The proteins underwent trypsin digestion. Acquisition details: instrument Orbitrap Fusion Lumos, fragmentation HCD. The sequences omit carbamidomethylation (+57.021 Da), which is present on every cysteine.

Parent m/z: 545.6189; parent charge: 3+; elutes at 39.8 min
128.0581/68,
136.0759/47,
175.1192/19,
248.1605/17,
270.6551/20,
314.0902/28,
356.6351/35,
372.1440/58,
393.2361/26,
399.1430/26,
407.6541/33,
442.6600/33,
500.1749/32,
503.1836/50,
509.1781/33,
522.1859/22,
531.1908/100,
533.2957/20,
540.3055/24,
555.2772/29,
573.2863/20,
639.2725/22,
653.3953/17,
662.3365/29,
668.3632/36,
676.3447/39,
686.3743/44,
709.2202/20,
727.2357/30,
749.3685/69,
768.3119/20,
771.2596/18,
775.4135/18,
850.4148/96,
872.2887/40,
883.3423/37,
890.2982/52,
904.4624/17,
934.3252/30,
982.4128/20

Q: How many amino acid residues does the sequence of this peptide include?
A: 15 residues long.

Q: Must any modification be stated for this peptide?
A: Negative.

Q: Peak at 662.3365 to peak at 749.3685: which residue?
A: Taking the difference yields 87.0320, in agreement with serine (S), residue mass 87.0320.

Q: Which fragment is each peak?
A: 248.1605 y2+; 533.2957 y5+; 555.2772 b5-H2O+; 573.2863 b5+; 662.3365 y6+; 668.3632 b6-H2O+; 686.3743 b6+; 749.3685 y7+; 850.4148 y8+

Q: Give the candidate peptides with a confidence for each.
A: ESKDILVTSEDGITK
Conf.: near certain
Apparently also in the isolation window: RVHFLVDEGYEDR/3 at m/z 545.60, with 175.1192 y1+; 393.2361 b3+; 540.3055 b4+; 639.2725 y5+; 768.3119 y6+; 883.3423 y7+; 982.4128 y8+